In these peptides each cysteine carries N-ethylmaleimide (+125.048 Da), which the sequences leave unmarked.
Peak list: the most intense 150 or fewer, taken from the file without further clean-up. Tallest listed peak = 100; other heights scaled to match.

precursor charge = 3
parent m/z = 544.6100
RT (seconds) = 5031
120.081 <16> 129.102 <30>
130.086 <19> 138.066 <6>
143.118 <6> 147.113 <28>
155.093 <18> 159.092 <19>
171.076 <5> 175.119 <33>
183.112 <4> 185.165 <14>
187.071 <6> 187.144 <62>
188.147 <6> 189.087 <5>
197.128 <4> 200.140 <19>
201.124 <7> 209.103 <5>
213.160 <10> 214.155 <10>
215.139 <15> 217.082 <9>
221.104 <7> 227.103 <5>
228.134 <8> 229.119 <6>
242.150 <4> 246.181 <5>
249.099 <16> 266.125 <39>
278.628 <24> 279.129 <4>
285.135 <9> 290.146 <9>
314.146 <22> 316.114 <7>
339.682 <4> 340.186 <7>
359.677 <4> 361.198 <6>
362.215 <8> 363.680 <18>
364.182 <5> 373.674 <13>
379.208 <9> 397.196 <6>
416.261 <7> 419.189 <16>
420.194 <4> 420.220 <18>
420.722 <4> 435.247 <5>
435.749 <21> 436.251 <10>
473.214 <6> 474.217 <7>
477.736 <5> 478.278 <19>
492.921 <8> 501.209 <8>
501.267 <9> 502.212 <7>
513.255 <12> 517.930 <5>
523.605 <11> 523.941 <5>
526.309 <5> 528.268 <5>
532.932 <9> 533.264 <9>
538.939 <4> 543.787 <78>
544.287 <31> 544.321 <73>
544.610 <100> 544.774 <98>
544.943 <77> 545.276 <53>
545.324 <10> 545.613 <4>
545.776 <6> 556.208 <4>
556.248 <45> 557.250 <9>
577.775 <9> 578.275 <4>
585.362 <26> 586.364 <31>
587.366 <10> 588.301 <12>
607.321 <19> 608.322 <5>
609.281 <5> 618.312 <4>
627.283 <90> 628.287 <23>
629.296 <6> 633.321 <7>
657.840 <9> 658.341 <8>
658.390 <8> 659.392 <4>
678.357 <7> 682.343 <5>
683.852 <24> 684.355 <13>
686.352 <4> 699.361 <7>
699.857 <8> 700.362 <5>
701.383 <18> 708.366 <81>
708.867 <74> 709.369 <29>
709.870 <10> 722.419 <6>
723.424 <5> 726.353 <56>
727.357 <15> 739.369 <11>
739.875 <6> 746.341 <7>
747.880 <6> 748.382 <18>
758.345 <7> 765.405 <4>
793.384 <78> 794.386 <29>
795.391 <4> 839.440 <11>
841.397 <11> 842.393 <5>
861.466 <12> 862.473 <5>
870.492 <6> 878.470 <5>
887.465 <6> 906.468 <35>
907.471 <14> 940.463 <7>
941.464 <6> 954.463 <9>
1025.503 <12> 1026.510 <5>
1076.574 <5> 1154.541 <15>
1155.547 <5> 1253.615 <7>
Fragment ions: 175.119 y1, 185.165 internal-LV-CO, 187.071 internal-AD, 201.124 internal-VE-CO, 209.103 internal-AH, 213.160 internal-LV, 214.155 internal-QL-CO, 229.119 internal-VE, 242.150 internal-QL, 249.099 b2-NH3, 266.125 b2, 278.628 y4++, 279.129 y4++ iso1, 290.146 y2, 314.146 y5++, 316.114 internal-EAD, 339.682 b6++, 361.198 b3-H2O, 363.680 y6++, 364.182 y6++ iso1, 379.208 b3, 397.196 b7++, 419.189 y3, 420.194 y3 iso1, 420.220 y7++, 420.722 y7++ iso1, 477.736 y8++, 478.278 b4, 513.255 y9++, 538.939 precursor-NH3+++, 544.610 precursor+++, 544.943 precursor+++ iso1, 545.276 precursor+++ iso2, 545.613 precursor+++ iso3, 556.248 y4, 557.250 y4 iso1, 577.775 y10++, 578.275 y10++ iso1, 607.321 b5, 608.322 b5 iso1, 627.283 y5, 628.287 y5 iso1, 629.296 y5 iso2, 678.357 b6, 683.852 y12++, 684.355 y12++ iso1, 726.353 y6, 727.357 y6 iso1, 739.369 y13-NH3++, 739.875 y13-NH3++ iso1, 747.880 y13++, 793.384 b7, 794.386 b7 iso1, 795.391 b7 iso2, 839.440 y7, 878.470 a8, 906.468 b8, 907.471 b8 iso1, 954.463 y8, 1025.503 y9, 1026.510 y9 iso1, 1076.574 b10, 1154.541 y10, 1155.547 y10 iso1, 1253.615 y11
Call: HQLVEADIVAHEDR, 0.99
PTMs: none; Formula: C69H110N22O24; Precursor error: +1.1 ppm; Explained intensity: 48%; Bonds covered: 13 of 13; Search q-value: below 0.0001; From protein: Spectrin alpha chain (alpha-Spec, P13395); Location: 1648-1661; Taxon: Drosophila melanogaster
Likely also present: HM[Oxidation]IPNHWLSPAGEK, 3+, precursor 544.94. Ions: 147.113 y1, 501.267 y5, 588.301 y6, 609.281 b5, 701.383 y7, 746.341 b6, 887.465 y8

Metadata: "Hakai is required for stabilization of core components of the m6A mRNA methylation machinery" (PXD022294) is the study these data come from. The sample under study is from Drosophila melanogaster. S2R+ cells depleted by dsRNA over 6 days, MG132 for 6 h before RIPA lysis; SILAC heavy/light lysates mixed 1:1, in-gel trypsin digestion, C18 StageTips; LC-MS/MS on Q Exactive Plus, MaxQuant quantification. Conditions of this sample: strain: S2R+; material: cells; genotype: control knockdown (lacZ dsRNA). enzyme=trypsin. Measured on Q Exactive Plus (HCD).